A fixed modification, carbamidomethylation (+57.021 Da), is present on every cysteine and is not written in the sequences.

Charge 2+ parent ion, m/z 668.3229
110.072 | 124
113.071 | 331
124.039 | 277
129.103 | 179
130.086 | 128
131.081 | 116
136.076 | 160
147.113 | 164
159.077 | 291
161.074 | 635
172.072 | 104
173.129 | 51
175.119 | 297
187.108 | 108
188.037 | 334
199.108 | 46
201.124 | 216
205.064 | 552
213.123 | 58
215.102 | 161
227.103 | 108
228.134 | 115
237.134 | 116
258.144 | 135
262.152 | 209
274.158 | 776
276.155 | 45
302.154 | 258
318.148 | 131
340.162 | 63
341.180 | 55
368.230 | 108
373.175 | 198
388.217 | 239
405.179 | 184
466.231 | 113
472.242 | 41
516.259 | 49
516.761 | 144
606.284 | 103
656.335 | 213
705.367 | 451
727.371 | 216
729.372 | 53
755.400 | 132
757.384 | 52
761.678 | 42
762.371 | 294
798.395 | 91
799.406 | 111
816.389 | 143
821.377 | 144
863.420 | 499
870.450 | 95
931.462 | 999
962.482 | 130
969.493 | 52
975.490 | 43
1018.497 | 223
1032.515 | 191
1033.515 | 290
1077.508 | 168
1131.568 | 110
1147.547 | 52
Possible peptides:
* GM(+15.99)LSPEPAQAYR (90%)
Molecular formula: C57H90N16O19S
Calculated mass: 1334.6289 Da
Precursor error: +1.8 ppm
Share of listed intensity explained: 28%
Cleavages seen: 5 of 11
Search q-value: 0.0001
Protein match: Peptidase, M3 (Thimet oligopeptidase) family (MXAN_5836, Q1D050)
Position in protein: 639-650
Neutral mass: 1334.631 Da
Order taken from the database: G1-M2, P5-E6, P7-Y11
Ion assignments:
110.072 | 124 [unassigned]
113.071 | 331 [unassigned]
124.039 | 277 [unassigned]
129.103 | 179 [unassigned]
130.086 | 128 [unassigned]
131.081 | 116 [unassigned]
136.076 | 160 [immonium Y]
147.113 | 164 [unassigned]
159.077 | 291 [unassigned]
161.074 | 635 [unassigned]
172.072 | 104 [unassigned]
173.129 | 51 [unassigned]
175.119 | 297 [y1]
187.108 | 108 [unassigned]
188.037 | 334 [unassigned]
199.108 | 46 [unassigned]
201.124 | 216 [unassigned]
205.064 | 552 [b2]
213.123 | 58 [unassigned]
215.102 | 161 [unassigned]
227.103 | 108 [unassigned]
228.134 | 115 [unassigned]
237.134 | 116 [unassigned]
258.144 | 135 [unassigned]
262.152 | 209 [unassigned]
274.158 | 776 [unassigned]
276.155 | 45 [unassigned]
302.154 | 258 [unassigned]
318.148 | 131 [b3]
340.162 | 63 [unassigned]
341.180 | 55 [b4-CH4SO]
368.230 | 108 [unassigned]
373.175 | 198 [unassigned]
388.217 | 239 [unassigned]
405.179 | 184 [b4]
466.231 | 113 [y8(2+)]
472.242 | 41 [unassigned]
516.259 | 49 [unassigned]
516.761 | 144 [unassigned]
606.284 | 103 [unassigned]
656.335 | 213 [unassigned]
705.367 | 451 [y6]
727.371 | 216 [unassigned]
729.372 | 53 [unassigned]
755.400 | 132 [unassigned]
757.384 | 52 [unassigned]
761.678 | 42 [unassigned]
762.371 | 294 [unassigned]
798.395 | 91 [unassigned]
799.406 | 111 [unassigned]
816.389 | 143 [y7-H2O]
821.377 | 144 [unassigned]
863.420 | 499 [unassigned]
870.450 | 95 [unassigned]
931.462 | 999 [y8]
962.482 | 130 [unassigned]
969.493 | 52 [unassigned]
975.490 | 43 [unassigned]
1018.497 | 223 [y9]
1032.515 | 191 [unassigned]
1033.515 | 290 [unassigned]
1077.508 | 168 [unassigned]
1131.568 | 110 [y10]
1147.547 | 52 [unassigned]
Likely interfering peptide: SAVDVTGVTQDSR, charge 2, m/z 667.83; its peaks: b2 159.077, b3 258.144, y2 262.152, b5 472.242, y5 606.284, b8 729.372, y7 762.371, y8 863.420, y10 1077.508

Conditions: Taxonomy: Myxococcus xanthus DK 1622. Conditions of this sample: strain: DK1622 derivative. Protein cleavage by trypsin. Instrument used: Q Exactive.